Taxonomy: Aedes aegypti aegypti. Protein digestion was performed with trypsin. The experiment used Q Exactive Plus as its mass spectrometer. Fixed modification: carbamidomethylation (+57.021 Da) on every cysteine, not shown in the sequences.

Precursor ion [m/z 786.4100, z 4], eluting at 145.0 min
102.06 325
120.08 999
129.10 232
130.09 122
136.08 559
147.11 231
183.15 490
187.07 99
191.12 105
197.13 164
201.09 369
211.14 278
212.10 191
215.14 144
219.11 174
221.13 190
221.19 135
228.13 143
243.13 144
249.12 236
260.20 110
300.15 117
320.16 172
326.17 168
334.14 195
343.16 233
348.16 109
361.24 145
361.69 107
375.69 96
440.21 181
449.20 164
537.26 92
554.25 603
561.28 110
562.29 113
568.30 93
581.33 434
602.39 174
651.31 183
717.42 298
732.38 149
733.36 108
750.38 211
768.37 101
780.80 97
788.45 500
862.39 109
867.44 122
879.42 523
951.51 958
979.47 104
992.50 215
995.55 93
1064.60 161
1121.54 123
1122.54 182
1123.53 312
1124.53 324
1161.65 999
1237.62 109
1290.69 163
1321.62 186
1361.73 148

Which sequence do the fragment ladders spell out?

The neutral mass is 3141.611 Da for the 4+ precursor at m/z 786.4100.

y series, read from the C-terminus, starting from water plus a proton (19.018):
y1 147.11: +128.09 = K
y2 260.20: +113.09 = L/I
y3 361.24: +101.04 = T
y5 602.39: +241.15 = a gap (could be L/I + Q, in either order)
y6 717.42: +115.03 = D
y7 788.45: +71.03 = A
y8 951.51: +163.06 = Y
y9 1064.60: +113.09 = L/I
y10 1161.65: +97.05 = P
y11 1290.69: +129.04 = E
y12 1361.73: +71.04 = A
Difference between MH+ and the last y ion: 1780.89 = an unassigned stretch

b ions, from the N-terminus, starting at a proton (1.007):
b2 228.13: +227.12 = a gap (could be A + R, or L/I + N, or Q + V, in either order)
b3 343.16: +115.03 = D
b4 440.21: +97.05 = P
b5 554.25: +114.04 = N
b6 651.31: +97.06 = P
b7 750.38: +99.07 = V
b8 879.42: +129.04 = E
b9 992.50: +113.08 = L/I
b10 1121.54: +129.04 = E
b12 1321.62: +200.08 = a gap (could be A + E, in either order)

Between the cleavages of b 1321.62 and y 1361.73, by the precursor mass: 460.28 = an unassigned stretch

From these steps alone: <gap 227.12>DPNPVELE<gap 200.08><gap 460.28>AEPLYAD<gap 241.15>TLK. I and L are not distinguished.

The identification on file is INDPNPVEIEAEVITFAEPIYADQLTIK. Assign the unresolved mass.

Gap 227.12 -> IN (227.127)
Gap 200.08 -> AE (200.080)
Gap 460.28 -> VITF (460.269)
Gap 241.15 -> QL (241.143)
Total: 3141.612 Da calculated, 3141.611 Da from the precursor.

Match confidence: confident, 99%
Peak assignments:
  1161.65 y10
  120.08 F immonium
  951.51 y8
  554.25 b5
  136.08 Y immonium
  879.42 b8
  788.45 y7
  183.15 PI-CO internal
  581.33 y10++
  201.09 EA internal
  102.06 E immonium
  717.42 y6
  211.14 PI internal
  249.12 TF internal
  343.16 b3
  129.10 y1-H2O
  147.11 y1
  992.50 b9
  750.38 b7
  212.10 PN internal
  221.13 TF-CO internal
  1321.62 b12
  651.31 b6
  440.21 b4
  219.11 FA internal
  602.39 y5
  320.16 TFA internal
  326.17 PVE internal
  197.13 PV internal
  449.20 TFAE internal
  1290.69 y11
  1064.60 y9
  1361.73 y12
  361.24 y3
  215.14 IT internal
  243.13 EI internal
  228.13 b2
  1121.54 b10
  130.09 y1-NH3
  300.15 AEV internal
  260.20 y2
  348.16 FAE internal
  862.39 b8-NH3
  191.12 FA-CO internal
  187.07 AD internal
  568.30 PVEIE internal